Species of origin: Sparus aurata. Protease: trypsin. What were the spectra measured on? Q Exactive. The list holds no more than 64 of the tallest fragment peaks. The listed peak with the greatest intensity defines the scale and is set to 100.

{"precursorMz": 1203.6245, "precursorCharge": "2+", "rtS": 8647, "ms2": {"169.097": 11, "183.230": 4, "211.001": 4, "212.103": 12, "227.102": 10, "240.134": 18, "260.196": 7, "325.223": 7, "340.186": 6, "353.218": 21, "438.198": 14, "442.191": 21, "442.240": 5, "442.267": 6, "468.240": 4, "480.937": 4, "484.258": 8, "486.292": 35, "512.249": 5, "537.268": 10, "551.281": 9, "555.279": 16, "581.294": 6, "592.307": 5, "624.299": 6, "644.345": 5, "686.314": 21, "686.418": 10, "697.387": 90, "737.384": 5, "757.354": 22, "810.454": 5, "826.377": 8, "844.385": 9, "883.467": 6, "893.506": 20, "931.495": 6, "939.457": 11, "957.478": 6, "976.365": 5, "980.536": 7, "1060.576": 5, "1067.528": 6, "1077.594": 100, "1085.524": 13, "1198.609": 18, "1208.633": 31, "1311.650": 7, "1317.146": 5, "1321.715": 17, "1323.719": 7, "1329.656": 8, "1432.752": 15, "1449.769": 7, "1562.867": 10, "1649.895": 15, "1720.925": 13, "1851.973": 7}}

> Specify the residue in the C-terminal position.
Lysine, K.

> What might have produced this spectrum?
SDPAALMASLQLMPSPVPNPEIK
Chance of being right: 99%
Also possible: none close

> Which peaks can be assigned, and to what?
169.10 int PA
212.10 int PN
227.10 int PE
240.13 int PAA
260.20 y2+
340.19 int PEI
353.22 int PAAL
438.20 int PNPE
442.19 b5+
442.27 int SLQL
484.26 int PAALM
486.29 y4+
537.27 b6-H2O+
551.28 int PNPEI
555.28 b6+
592.31 int PSPVPN
686.31 b7+
697.39 y6+
757.35 b8+
826.38 b9-H2O+
844.39 b9+
893.51 y8+
939.46 b10-H2O+
957.48 b10+
980.54 y9+
1060.58 y10-NH3+
1067.53 b11-H2O+
1077.59 y10+
1085.52 b11+
1198.61 b12+
1208.63 y11+
1311.65 b13-H2O+
1321.72 y12+
1329.66 b13+
1432.75 y13-NH3+
1449.77 y13+
1562.87 y14+
1649.90 y15+
1720.93 y16+
1851.97 y17+

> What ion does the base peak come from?
m/z 1077.594 is identified as y10+, representing the last 10 residues (PSPVPNPEIK), charge 1+.

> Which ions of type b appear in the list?
b5, b6, b7, b8, b9, b10, b11, b12 and b13.

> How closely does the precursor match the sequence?
Since the calculated m/z is 1203.6240, the error works out to +0.4 ppm.